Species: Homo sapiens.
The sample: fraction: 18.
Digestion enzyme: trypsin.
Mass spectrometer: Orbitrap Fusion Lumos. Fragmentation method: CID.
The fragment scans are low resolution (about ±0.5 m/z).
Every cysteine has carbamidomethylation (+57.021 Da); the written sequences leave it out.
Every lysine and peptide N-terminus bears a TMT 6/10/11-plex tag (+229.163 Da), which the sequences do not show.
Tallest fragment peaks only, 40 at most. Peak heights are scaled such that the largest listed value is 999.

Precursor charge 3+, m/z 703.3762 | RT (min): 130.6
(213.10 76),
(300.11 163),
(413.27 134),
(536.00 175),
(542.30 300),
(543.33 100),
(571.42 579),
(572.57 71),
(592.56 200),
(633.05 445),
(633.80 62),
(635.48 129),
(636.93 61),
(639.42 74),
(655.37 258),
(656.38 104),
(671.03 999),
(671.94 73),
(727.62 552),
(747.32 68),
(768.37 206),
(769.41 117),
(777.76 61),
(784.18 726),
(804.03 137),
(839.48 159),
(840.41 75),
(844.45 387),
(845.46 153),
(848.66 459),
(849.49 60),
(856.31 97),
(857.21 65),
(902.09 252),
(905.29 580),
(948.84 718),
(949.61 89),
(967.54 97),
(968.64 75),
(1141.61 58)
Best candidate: SILDADPEAQALLEISGH 99%
Monoisotopic mass: 2107.1000 Da; Precursor error: +3.2 ppm; Explained intensity: 84%; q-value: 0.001; Protein: MTOR-associated protein MEAK7 (MEAK7, Q6P9B6); Protein positions: 425-442; Protein's organism: Homo sapiens; Termini: one end was not made by the enzyme
Fragment ions: {"213.10": "y2", "300.11": "y3", "413.27": "y4", "536.00": "b8++", "542.30": "y5", "571.42": "b9++", "633.05": "y12++", "635.48": "b10++", "655.37": "y6", "656.38": "y6 isotope", "671.03": "b11++", "727.62": "b12++", "768.37": "y7", "769.41": "y7 isotope", "784.18": "b13++", "839.48": "y8", "840.41": "y8 isotope", "844.45": "b6", "845.46": "b6 isotope", "848.66": "b14++", "905.29": "b15++", "948.84": "b16++", "967.54": "y9", "968.64": "y9 isotope", "1141.61": "b9"}